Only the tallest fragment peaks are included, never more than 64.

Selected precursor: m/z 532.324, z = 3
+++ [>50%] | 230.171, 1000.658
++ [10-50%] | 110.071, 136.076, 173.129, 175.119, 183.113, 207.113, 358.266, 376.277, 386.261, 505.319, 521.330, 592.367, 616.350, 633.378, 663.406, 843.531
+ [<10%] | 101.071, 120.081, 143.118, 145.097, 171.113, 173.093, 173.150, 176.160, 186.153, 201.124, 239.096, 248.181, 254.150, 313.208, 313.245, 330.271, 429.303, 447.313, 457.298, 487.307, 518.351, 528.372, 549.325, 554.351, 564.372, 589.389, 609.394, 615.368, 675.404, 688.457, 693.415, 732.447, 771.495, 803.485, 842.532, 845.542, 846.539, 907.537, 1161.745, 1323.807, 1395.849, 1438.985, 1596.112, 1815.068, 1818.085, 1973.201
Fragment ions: [(101.071, "immonium Q"), (136.076, "immonium Y"), (173.129, "a2"), (183.113, "b2-H2O"), (201.124, "b2"), (230.171, "tag ion"), (254.150, "b3-H2O"), (358.266, "y1-H2O"), (376.277, "y1"), (487.307, "y2-H2O"), (505.319, "y2"), (528.372, "internal K[TMT6plex]AV"), (592.367, "internal AYK[TMT6plex]"), (615.368, "y3-H2O"), (616.350, "y3-NH3"), (633.378, "y3"), (663.406, "internal AYK[TMT6plex]A"), (693.415, "internal TAYK[TMT6plex]"), (732.447, "y4"), (803.485, "y5"), (1323.807, "y7")]
Suggested sequence: VTAYK[TMT6plex]AVQEK[TMT6plex]
How sure: firm
Also possible: nothing close
Elemental formula: C67[13C]8H125N15[15N]2O20
Theoretical neutral mass: 1593.9496 Da
Intensity explained: 51%
Bonds covered: 7 of 9
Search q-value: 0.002
Taxon: Homo sapiens

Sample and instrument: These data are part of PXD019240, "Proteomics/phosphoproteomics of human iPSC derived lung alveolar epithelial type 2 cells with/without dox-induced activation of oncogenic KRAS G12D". The sample was prepared from Homo sapiens. Sample details: strain: iPSC line with NKX2-1 GFP and SFTPC tdTomato reporters; material: iPSC-derived alveolar epithelial type 2 cells; genotype: doxycycline-inducible KRAS G12D in AAVS1; extract: whole proteome; tmt mix: doxycycline vs vehicle. Digested with trypsin. Measured on Q Exactive HF-X. Fragments with a clear isotope pattern were recalculated as singly charged ions.